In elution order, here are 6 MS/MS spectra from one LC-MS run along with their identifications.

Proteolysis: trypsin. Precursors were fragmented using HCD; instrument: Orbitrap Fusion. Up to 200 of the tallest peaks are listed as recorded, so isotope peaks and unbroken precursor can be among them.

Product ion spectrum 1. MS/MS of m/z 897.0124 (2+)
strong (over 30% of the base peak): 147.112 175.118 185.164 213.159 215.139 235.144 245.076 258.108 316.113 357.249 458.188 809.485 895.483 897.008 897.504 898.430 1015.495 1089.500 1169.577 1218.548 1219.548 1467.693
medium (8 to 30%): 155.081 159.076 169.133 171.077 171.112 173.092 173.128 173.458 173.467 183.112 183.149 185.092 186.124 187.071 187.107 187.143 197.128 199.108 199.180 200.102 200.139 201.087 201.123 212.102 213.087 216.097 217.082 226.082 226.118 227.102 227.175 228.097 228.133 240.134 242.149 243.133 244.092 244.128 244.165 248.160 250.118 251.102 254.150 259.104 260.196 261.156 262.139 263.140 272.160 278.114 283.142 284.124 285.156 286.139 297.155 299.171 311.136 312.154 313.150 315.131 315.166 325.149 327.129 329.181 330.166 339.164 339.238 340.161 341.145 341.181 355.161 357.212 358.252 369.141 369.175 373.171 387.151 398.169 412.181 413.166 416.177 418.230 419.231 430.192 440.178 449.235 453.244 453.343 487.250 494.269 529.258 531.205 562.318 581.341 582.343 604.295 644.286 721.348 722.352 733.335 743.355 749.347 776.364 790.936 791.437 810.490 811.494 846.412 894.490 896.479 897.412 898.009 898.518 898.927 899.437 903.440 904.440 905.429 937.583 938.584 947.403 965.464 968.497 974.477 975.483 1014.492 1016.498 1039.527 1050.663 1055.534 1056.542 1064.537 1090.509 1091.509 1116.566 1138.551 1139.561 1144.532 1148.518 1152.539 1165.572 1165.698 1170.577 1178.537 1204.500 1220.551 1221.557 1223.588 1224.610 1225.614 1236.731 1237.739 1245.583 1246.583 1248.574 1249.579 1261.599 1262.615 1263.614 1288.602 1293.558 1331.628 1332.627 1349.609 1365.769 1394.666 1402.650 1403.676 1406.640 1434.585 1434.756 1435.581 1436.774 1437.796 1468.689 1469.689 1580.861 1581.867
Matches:
* IVSGAEADIKPGNALPLK (0.99)
PTMs: none | Chemical formula: C80H137N21O25
Peak labels: y1 (147.112), y2 (260.196), y3 (357.249), y8 (809.485), y9 (937.583), y10 (1050.663), y11 (1165.698), y12 (1236.731), y13 (1365.769), y16 (1580.861), y16²⁺ (790.936), b2 (213.159), b4 (357.212), b8 (743.355), b15 (1436.774), y3-H2O (339.238), a2 (185.164), precursor²⁺ (897.008), internal SGA (216.097), internal VSG-H2O (226.118), internal VSG (244.128), internal GAE (258.108), internal NAL (299.171), internal VSGA (315.166), internal EAD (316.113), internal PGNA (340.161), internal AEAD (387.151), internal PGNAL (453.244), y3 M+1 (358.252), y16²⁺ M+1 (791.437), y8 M+1 (810.490), y8 M+2 (811.494), precursor²⁺ M+1 (897.504), precursor²⁺ M+2 (898.009), precursor²⁺ M+3 (898.518), y9 M+1 (938.584), y12 M+1 (1237.739), y16 M+1 (1581.867)

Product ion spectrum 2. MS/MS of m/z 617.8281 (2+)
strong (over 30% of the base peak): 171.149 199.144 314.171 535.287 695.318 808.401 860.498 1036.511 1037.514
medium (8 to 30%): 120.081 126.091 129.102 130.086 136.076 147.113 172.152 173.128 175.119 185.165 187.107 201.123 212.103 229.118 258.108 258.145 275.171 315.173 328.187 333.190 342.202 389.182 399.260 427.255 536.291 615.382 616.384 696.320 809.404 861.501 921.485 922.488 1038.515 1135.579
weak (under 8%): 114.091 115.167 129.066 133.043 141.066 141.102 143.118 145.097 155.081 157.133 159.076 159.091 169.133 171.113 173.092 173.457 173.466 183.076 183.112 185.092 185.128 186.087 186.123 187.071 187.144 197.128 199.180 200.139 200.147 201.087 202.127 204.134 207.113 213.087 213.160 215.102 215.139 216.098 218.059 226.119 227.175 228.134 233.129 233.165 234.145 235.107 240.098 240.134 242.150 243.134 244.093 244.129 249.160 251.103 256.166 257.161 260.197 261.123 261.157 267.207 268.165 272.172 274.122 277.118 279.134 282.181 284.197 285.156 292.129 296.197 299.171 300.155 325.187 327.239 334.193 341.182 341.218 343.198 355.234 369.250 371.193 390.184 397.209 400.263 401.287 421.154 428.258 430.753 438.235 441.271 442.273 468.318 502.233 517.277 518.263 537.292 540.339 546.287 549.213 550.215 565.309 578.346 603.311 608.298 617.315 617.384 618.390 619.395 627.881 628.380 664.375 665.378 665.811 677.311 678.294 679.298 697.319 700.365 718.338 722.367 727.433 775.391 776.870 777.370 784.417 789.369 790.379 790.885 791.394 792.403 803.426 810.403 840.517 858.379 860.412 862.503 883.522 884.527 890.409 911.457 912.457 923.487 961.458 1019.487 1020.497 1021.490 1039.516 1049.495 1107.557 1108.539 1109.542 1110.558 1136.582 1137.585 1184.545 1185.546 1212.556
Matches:
* VVDLLC(+57.02)PYQK (0.99)
PTMs: carbamidomethylation on C6 | Chemical formula: C56H91N13O16S
Peak labels: y1 (147.113), y2 (275.171), y3 (438.235), y4 (535.287), y5 (695.318), y6 (808.401), y7 (921.485), y8 (1036.511), y9 (1135.579), b2 (199.144), b3 (314.171), b4 (427.255), b5 (540.339), b6 (700.365), y1-H2O (129.102), y1-NH3 (130.086), y2-H2O (257.161), y2-NH3 (258.145), y4-H2O (517.277), y4-NH3 (518.263), y5-NH3 (678.294), y8-NH3 (1019.487), a2 (171.149), a4 (399.260), internal VD-CO (187.107), internal LL-CO (199.180), internal DL-CO (201.123), internal VD (215.102), internal LL (227.175), internal DL (229.118), internal PY-CO (233.129), internal PY (261.123), internal LC(+57.02) (274.122), internal YQ (292.129), internal VDL (328.187), internal DLL (342.202), internal PYQ (389.182), internal C(+57.02)PY (421.154), internal VDLL (441.271), internal DLLC(+57.02) (502.233), internal C(+57.02)PYQ (549.213), immonium C(cam) (133.043), immonium Y (136.076), a2 M+1 (172.152), b2 M+1 (200.147), internal DL-CO M+1 (202.127), b3 M+1 (315.173), internal PYQ M+1 (390.184), a4 M+1 (400.263), b4 M+1 (428.258), internal VDLL M+1 (442.273), y4 M+1 (536.291), y4 M+2 (537.292), internal C(+57.02)PYQ M+1 (550.215), y5-NH3 M+1 (679.298), y5 M+1 (696.320), y5 M+2 (697.319), y6 M+1 (809.404), y6 M+2 (810.403), y7 M+1 (922.488), y7 M+2 (923.487), y8-NH3 M+1 (1020.497), y8 M+1 (1037.514), y8 M+2 (1038.515), y8 M+3 (1039.516), y9 M+1 (1136.582), y9 M+2 (1137.585)

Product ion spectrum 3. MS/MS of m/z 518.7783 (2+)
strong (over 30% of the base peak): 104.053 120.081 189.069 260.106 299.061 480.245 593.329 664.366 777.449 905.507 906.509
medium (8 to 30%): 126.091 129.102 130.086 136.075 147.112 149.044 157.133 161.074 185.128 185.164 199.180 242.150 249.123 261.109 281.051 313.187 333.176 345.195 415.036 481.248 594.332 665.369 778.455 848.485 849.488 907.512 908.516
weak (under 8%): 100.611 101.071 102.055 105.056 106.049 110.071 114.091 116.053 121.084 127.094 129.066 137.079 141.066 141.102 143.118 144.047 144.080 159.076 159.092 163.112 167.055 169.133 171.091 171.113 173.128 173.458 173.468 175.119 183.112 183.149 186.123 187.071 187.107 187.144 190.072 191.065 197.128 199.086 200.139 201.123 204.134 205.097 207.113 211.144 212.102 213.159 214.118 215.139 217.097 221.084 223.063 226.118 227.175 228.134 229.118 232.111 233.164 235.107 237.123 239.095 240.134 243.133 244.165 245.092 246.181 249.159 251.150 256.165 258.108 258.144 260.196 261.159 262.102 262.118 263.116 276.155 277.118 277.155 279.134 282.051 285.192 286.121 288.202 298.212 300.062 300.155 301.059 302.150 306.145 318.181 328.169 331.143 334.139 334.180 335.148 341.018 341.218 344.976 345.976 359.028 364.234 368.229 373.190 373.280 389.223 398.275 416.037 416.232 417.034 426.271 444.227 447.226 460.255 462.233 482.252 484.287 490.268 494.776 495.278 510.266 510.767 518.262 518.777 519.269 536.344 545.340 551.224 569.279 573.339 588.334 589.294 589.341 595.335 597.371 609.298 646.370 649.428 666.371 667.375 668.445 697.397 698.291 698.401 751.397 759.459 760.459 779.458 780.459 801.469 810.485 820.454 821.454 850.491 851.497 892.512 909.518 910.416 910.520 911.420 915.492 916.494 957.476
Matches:
* MGALALFGEK (0.99)
PTMs: none | Chemical formula: C47H77N11O13S
Peak labels: y1 (147.112), y2 (276.155), y3 (333.176), y4 (480.245), y5 (593.329), y6 (664.366), y7 (777.449), y8 (848.485), y9 (905.507), b2 (189.069), b3 (260.106), b4 (373.190), b5 (444.227), y1-H2O (129.102), y1-NH3 (130.086), y2-H2O (258.144), y4-H2O (462.233), y8-NH3²⁺ (416.232), a2 (161.074), a3 (232.111), a4 (345.195), precursor-NH3²⁺ (510.266), precursor²⁺ (518.777), internal GA-CO (101.071), internal GA (129.066), internal AL-CO (157.133), internal GE-CO (159.076), internal AL (185.128), internal GE (187.071), internal FG (205.097), internal LF-CO (233.164), internal GAL (242.150), internal ALA (256.165), internal LF (261.159), internal LAL (298.212), internal GALA (313.187), internal LFG (318.181), internal FGE (334.139), internal LFGE (447.226), immonium E (102.055), immonium M (104.053), immonium F (120.081), immonium M M+1 (105.056), immonium F M+1 (121.084), b2 M+1 (190.072), b3 M+1 (261.109), y3 M+1 (334.180), y4 M+1 (481.248), y4 M+2 (482.252), precursor-NH3²⁺ M+1 (510.767), y5 M+1 (594.332), y5 M+2 (595.335), y6 M+1 (665.369), y6 M+2 (666.371), y6 M+3 (667.375), y7 M+1 (778.455), y7 M+2 (779.458), y7 M+3 (780.459), y8 M+1 (849.488), y8 M+2 (850.491), y8 M+3 (851.497), y9 M+1 (906.509), y9 M+2 (907.512), y9 M+3 (908.516)

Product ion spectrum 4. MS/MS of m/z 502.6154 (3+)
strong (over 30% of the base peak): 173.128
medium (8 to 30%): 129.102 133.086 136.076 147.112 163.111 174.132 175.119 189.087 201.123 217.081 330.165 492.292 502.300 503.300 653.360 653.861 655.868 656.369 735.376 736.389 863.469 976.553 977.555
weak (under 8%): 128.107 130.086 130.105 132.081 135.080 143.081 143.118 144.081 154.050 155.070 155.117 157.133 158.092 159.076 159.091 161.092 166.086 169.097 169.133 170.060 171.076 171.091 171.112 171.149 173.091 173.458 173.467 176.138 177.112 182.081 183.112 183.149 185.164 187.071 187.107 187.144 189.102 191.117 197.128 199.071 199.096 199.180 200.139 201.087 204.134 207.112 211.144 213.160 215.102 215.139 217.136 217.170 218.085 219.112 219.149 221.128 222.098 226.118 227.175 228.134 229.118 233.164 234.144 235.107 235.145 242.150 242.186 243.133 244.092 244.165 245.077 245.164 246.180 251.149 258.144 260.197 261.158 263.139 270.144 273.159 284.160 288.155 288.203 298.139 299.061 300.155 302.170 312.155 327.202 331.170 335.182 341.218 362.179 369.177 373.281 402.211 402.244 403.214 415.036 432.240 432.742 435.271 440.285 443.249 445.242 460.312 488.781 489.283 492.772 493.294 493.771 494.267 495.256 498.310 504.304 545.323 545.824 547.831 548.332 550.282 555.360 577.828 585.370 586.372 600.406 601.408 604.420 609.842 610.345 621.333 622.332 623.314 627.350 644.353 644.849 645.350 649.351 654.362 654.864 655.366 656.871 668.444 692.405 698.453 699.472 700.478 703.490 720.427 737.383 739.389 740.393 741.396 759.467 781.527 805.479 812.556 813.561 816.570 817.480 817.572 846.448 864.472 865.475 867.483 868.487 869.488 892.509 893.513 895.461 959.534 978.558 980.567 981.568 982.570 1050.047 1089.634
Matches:
* SLSEILKNEGFIR (0.99)
PTMs: none | Chemical formula: C67H112N18O21
Peak labels: y1 (175.119), y2 (288.203), y3 (435.271), y4 (492.292), y5 (621.333), y6 (735.376), y7 (863.469), y7²⁺ (432.240), y8 (976.553), y8²⁺ (488.781), y9 (1089.634), y9²⁺ (545.323), y10²⁺ (609.842), y11²⁺ (653.360), b2 (201.123), b3 (288.155), y1-NH3 (158.092), y7-NH3 (846.448), y8-NH3 (959.534), y11-H2O²⁺ (644.353), y11-NH3²⁺ (644.849), b2-H2O (183.112), b3-H2O (270.144), b8-H2O (867.483), a2 (173.128), internal LSE-H2O (312.155), internal LSE (330.165), internal LSEI (443.249), a2 M+1 (174.132), internal LSE M+1 (331.170), y7²⁺ M+1 (432.742), y8²⁺ M+1 (489.283), y4 M+1 (493.294), y9²⁺ M+1 (545.824), y10²⁺ M+1 (610.345), y5 M+1 (622.332), y11-NH3²⁺ M+1 (645.350), y11²⁺ M+1 (653.861), y11²⁺ M+2 (654.362), y11²⁺ M+3 (654.864), y7 M+1 (864.472), y7 M+2 (865.475), b8-H2O M+1 (868.487), y8 M+1 (977.555), y8 M+2 (978.558)

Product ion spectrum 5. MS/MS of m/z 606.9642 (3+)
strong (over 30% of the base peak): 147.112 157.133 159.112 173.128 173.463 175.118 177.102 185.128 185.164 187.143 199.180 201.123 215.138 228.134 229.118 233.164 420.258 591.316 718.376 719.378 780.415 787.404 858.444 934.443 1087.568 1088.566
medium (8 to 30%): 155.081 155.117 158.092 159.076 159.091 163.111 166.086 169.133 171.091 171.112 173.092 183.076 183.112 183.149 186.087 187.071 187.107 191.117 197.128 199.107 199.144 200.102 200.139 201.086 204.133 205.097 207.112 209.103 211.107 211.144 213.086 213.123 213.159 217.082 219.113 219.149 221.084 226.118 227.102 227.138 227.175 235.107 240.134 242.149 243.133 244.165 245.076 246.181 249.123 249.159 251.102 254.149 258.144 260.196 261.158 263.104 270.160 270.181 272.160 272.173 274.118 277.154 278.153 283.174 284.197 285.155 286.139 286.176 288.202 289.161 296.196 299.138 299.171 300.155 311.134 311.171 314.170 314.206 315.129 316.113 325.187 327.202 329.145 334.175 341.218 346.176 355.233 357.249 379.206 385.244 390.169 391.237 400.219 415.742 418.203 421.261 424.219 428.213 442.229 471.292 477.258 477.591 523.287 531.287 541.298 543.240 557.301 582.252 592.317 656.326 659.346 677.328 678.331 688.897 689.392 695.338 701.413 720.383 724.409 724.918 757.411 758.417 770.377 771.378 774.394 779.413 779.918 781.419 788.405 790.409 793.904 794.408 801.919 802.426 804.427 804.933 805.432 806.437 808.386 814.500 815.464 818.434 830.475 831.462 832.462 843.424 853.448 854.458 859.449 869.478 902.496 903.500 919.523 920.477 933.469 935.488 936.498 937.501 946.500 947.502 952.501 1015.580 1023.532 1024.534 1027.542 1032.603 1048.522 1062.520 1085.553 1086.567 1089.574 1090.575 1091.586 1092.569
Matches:
* VQAEDITEDNIAEIMK (0.90)
PTMs: none | Chemical formula: C76H127N19O30S
Peak labels: y1 (147.112), y2 (278.153), y3 (391.237), y5 (591.316), y7 (818.434), y8 (933.469), y9 (1062.520), b2 (228.134), b3 (299.171), b4 (428.213), b5 (543.240), b6 (656.326), b2-NH3 (211.107), a2 (200.139), a4 (400.219), y5 M+1 (592.317)

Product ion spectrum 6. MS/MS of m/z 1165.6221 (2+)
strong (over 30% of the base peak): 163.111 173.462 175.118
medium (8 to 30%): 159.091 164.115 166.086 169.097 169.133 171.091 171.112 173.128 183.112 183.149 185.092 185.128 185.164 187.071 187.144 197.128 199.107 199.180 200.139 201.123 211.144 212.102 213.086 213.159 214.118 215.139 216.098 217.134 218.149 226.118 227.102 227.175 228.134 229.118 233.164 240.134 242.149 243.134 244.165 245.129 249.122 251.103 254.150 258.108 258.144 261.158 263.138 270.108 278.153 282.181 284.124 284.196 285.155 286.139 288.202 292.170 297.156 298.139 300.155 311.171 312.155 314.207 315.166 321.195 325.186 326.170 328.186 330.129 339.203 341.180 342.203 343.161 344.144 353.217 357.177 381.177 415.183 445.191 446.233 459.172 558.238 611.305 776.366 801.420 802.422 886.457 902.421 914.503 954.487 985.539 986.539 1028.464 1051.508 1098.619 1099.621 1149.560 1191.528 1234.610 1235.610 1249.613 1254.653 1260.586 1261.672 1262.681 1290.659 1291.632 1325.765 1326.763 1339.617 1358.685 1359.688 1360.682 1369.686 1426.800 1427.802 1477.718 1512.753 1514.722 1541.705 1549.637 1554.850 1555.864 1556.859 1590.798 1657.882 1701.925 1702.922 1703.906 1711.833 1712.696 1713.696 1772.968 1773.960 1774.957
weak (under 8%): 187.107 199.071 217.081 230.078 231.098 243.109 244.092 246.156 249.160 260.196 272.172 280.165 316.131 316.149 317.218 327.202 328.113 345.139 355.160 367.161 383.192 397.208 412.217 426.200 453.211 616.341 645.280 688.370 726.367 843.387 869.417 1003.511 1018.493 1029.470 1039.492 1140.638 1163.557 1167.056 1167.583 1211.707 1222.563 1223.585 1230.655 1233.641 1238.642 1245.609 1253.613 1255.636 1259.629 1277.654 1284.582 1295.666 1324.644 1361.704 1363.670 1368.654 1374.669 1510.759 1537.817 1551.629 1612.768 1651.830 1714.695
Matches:
* TIDDIAFQTNILALNAAVEAAR (0.99)
PTMs: none | Chemical formula: C102H168N28O34
Peak labels: y1 (175.118), y2 (246.156), y4 (446.233), y6 (616.341), y8 (801.420), y9 (914.503), y10 (985.539), y11 (1098.619), y12 (1211.707), y14 (1426.800), y15 (1554.850), y16 (1701.925), y17 (1772.968), b2 (215.139), b4 (445.191), y15-NH3 (1537.817), b2-H2O (197.128), b3-H2O (312.155), b6-H2O (611.305), a2 (187.144), internal AAV (242.149), internal DIA (300.155), internal IDD (344.144), internal DDIA (415.183), y8 M+1 (802.422), y10 M+1 (986.539), y11 M+1 (1099.621), y14 M+1 (1427.802), y15 M+1 (1555.864), y15 M+2 (1556.859), y16 M+1 (1702.922)